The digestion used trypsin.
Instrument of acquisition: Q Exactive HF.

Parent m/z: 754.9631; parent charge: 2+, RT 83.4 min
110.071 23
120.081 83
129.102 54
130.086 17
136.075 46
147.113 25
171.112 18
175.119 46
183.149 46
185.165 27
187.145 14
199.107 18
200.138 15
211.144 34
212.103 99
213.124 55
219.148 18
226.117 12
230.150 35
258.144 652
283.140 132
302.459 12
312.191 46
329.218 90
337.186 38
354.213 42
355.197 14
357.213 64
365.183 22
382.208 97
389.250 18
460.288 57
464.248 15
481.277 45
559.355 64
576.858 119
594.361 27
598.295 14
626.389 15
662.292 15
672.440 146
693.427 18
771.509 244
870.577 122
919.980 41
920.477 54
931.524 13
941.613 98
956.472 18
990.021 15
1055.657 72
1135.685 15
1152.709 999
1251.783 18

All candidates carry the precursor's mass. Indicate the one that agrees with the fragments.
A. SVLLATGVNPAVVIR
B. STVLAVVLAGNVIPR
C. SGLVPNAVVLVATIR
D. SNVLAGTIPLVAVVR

Answer: C, SGLVPNAVVLVATIR.

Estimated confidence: 99%
Identified fragments:
175.12,y1
389.25,y3
460.29,y4
559.36,y5
672.44,y6
771.51,y7
870.58,y8
941.61,y9
1055.66,y10
1152.71,y11
576.86,y11^2
1251.78,y12
626.39,y12^2
258.14,b3
357.21,b4
1135.69,y11-NH3
230.15,a3
329.22,a4
171.11,int(GL)
212.10,int(PN)
283.14,int(PNA)
382.21,int(VPNA)
481.28,int(PNAVV)
594.36,int(PNAVVL)